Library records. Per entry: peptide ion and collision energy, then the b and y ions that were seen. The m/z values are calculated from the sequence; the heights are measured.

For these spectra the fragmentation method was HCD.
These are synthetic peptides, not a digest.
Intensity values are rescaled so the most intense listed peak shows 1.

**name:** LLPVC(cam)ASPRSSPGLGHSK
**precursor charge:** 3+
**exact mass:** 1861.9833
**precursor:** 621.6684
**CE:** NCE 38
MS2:
147.113=0.14 (y1),
227.175=0.19 (b2),
234.145=0.34 (y2),
348.195=0.01 (y7++),
371.204=0.19 (y3),
428.225=0.19 (y4),
541.309=0.01 (y5),
561.804=0.07 (y11++),
598.331=0.06 (y6),
605.320=0.15 (y12++),
640.839=0.29 (y13++),
695.383=0.17 (y7),
720.854=1.00 (y14++),
770.388=0.49 (y15++),
782.416=0.05 (y8),
818.915=0.51 (y16++),
869.448=0.05 (y9),
1122.601=0.08 (y11),
1209.633=0.15 (y12),
1280.671=0.05 (y13),
1440.701=0.06 (y14)

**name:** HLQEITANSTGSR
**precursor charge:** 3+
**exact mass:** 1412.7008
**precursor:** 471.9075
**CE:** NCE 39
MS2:
175.119=0.31 (y1),
251.150=0.53 (b2),
262.151=0.04 (y2),
319.172=0.35 (y3),
361.695=0.13 (b6++),
379.209=0.24 (b3),
420.220=0.30 (y4),
507.252=0.41 (y5),
508.251=1.00 (b4),
621.295=0.45 (y6),
692.332=0.20 (y7),
722.383=0.04 (b6),
793.380=0.15 (y8)

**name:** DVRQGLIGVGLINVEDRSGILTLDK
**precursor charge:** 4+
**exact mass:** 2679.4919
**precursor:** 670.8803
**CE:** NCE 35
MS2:
147.113=0.23 (y1),
215.103=0.03 (b2),
262.140=0.21 (y2),
278.646=0.02 (b5++),
335.188=0.06 (b6++),
375.224=0.13 (y3),
391.730=0.02 (b7++),
420.240=0.10 (b8++),
469.775=0.04 (b9++),
476.271=0.15 (y4),
498.285=0.05 (b10++),
501.801=0.02 (y9++),
556.284=0.13 (b5),
559.314=0.05 (y10++),
589.356=0.09 (y5),
623.836=0.12 (y11++),
669.368=0.67 (b6),
673.370=0.13 (y12++),
730.391=0.65 (y13++),
782.446=0.25 (b15++),
782.452=0.25 (b7),
786.933=0.57 (y14++),
839.473=0.64 (b8),
843.475=0.19 (y15++),
871.986=1.00 (y16++),
921.520=0.11 (y17++),
938.542=0.08 (b9),
950.031=0.40 (y18++),
995.563=0.22 (b10),
1002.594=0.05 (y9),
1006.573=0.04 (y19++),
1108.647=0.06 (b11),
1117.621=0.03 (y10),
1246.664=0.04 (y11),
1267.700=0.03 (b24++)

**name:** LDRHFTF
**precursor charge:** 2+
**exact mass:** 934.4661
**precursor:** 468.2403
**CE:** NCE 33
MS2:
166.086=0.42 (y1),
229.118=0.03 (b2),
261.643=0.20 (b4++),
267.134=0.33 (y2),
335.177=0.20 (b5++),
354.185=0.01 (y5++),
385.219=0.63 (b3),
385.701=0.08 (b6++),
411.698=0.01 (y6++),
522.278=1.00 (b4),
551.261=0.02 (y4),
669.347=0.18 (b5),
707.362=0.07 (y5),
770.394=0.03 (b6),
822.389=0.17 (y6)